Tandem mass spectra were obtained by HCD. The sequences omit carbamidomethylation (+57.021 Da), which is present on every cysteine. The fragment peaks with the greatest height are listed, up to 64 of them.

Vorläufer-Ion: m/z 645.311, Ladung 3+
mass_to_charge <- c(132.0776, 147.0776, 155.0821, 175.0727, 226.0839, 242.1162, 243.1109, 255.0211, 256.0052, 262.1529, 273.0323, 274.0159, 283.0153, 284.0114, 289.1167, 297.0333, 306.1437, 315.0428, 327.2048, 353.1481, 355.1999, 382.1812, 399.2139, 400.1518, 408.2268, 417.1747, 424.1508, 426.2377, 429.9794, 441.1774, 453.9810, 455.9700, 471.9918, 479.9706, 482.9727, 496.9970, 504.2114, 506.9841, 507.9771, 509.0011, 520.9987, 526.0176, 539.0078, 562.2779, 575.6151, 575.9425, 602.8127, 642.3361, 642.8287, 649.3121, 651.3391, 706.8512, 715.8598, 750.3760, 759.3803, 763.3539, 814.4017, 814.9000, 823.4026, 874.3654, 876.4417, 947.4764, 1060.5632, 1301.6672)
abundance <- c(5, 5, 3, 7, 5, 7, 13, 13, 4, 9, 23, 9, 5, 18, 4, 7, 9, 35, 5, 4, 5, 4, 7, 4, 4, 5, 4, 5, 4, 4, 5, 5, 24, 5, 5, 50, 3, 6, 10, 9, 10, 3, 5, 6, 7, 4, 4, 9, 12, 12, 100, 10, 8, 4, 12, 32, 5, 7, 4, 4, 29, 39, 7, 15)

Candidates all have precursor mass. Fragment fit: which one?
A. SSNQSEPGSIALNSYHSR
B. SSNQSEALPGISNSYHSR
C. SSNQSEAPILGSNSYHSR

A
b and y ion matches: 20 for A, 15 for B and 15 for C.

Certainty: 0.99
Annotated peaks:
y2 262.1529
y3 399.2139
y4 562.2779
y5 649.3121
y6 763.3539
y6++ 382.1812
y7 876.4417
y8 947.4764
y9 1060.5632
y11++ 602.8127
y12 1301.6672
y12++ 651.3391
y13++ 715.8598
y14++ 759.3803
y15++ 823.4026
b2 175.0727
b3 289.1167
b4 417.1747
b5 504.2114
b9 874.3654
y12-H2O++ 642.3361
y12-NH3++ 642.8287
y13-H2O++ 706.8512
y14-H2O++ 750.3760
y15-H2O++ 814.4017
y15-NH3++ 814.9000
b4-NH3 400.1518
a2 147.0776
int. PG 155.0821
int. PGS 242.1162
int. NQ 243.1109
int. PGSI 355.1999
int. PGSIA 426.2377